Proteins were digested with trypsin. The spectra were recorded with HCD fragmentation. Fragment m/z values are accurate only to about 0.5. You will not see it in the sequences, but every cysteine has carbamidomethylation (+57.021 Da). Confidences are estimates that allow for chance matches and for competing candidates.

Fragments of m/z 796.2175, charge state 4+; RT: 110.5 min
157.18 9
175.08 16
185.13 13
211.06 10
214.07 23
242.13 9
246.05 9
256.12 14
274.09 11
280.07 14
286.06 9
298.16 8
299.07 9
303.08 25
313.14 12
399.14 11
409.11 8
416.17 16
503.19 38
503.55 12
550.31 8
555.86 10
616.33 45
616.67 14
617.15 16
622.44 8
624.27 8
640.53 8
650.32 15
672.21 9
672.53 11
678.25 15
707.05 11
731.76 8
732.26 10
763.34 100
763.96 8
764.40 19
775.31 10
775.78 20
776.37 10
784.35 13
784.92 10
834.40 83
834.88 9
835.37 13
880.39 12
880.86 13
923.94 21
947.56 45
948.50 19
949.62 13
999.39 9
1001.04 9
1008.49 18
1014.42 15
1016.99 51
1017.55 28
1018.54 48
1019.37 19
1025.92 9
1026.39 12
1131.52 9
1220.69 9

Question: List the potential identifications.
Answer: QLALKNPNKNVIFSPLSVSIALAFLSLGAR
Estimated probability: 0.99

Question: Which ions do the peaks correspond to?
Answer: [(175.08, "y1"), (214.07, "a2"), (242.13, "b2"), (246.05, "y2"), (286.06, "y3-NH3"), (303.08, "y3"), (313.14, "b3"), (399.14, "y4-NH3"), (416.17, "y4"), (503.19, "y5"), (616.33, "y6"), (650.32, "b6-H2O"), (763.34, "y7"), (784.35, "b14++"), (834.40, "y8"), (923.94, "b17-H2O++"), (947.56, "y9"), (948.50, "y9 iso1"), (1016.99, "b19-H2O++"), (1018.54, "y10"), (1019.37, "y10 iso1"), (1131.52, "y11"), (1220.69, "b11")]